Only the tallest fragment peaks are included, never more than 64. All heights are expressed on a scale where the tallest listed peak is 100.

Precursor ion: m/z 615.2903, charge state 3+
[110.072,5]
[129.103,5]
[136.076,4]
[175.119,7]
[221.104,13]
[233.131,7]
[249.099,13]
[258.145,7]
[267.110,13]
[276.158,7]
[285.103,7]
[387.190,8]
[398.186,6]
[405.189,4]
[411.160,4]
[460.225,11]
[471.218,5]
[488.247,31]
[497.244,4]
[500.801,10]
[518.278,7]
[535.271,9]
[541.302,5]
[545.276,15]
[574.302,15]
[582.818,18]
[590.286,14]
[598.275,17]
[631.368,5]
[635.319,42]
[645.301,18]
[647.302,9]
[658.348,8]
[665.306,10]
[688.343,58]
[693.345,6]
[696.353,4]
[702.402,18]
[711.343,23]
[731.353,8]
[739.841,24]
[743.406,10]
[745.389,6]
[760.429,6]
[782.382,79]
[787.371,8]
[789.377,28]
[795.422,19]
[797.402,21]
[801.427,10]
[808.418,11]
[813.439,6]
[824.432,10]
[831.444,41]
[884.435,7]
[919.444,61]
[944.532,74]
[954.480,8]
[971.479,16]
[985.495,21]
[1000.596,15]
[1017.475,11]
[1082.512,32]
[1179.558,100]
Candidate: EHVGNQPYHFFPSER
Est. probability: 99%
Lower-ranked matches: none
Molecular formula: C84H114N24O24 | Precursor error: +2.9 ppm | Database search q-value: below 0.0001 | Source protein: Putative transmembrane protein (BN1205_044900, B9PU35) | Protein positions: 754-768 | Taxon: Toxoplasma gondii | Measured neutral mass: 1842.849 Da | Residues the ladder does not order: E1-H2, N5-Q6, P12-E14
Matched peaks:
* 1179.558 = y9
* 782.382 = y6
* 919.444 = y7
* 635.319 = y5
* 1082.512 = y8
* 488.247 = y4
* 789.377 = y13(2+)
* 739.841 = y12(2+)
* 711.343 = y11(2+)
* 645.301 = y10-H2O(2+)
* 590.286 = y9(2+)
* 249.099 = b2-H2O
* 267.110 = b2
* 460.225 = y7(2+)
* 665.306 = b6
* 647.302 = b6-H2O
* 175.119 = y1
* 110.072 = imm H
* 471.218 = y4-NH3
* 405.189 = b4-H2O
* 136.076 = imm Y
Likely co-fragmented peptide: M(ox)HLEALLEEK (2+, m/z 614.82): y2 276.158, b2 285.103, b3 398.186, y5 631.368, y6 702.402, b7 824.432, y7 831.444, y8 944.532

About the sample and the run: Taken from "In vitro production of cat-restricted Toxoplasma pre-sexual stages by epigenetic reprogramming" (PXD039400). Species listed for the study: Homo sapiens and Toxoplasma gondii RH. Infected human fibroblasts were lysed in cell lysis buffer. Proteins were stacked on a NuPAGE gel and digested in-gel with trypsin. NanoLC-MS/MS used a 200 cm µPAC column, a 360-min gradient and a Q Exactive HF. The sample: strain: RH AP2XII-1 mAID / AP2XI-2 mAID; material: infected human foreskin fibroblast cells; genotype: AP2XII-1 and AP2XI-2 conditional double knockdown (auxin-inducible degron); treatment: indole-3-acetic acid (AP2 depletion); time: 48 h; medium: DMEM with 10% fetal bovine serum. For digestion, trypsin was used. Instrument: Q Exactive HF.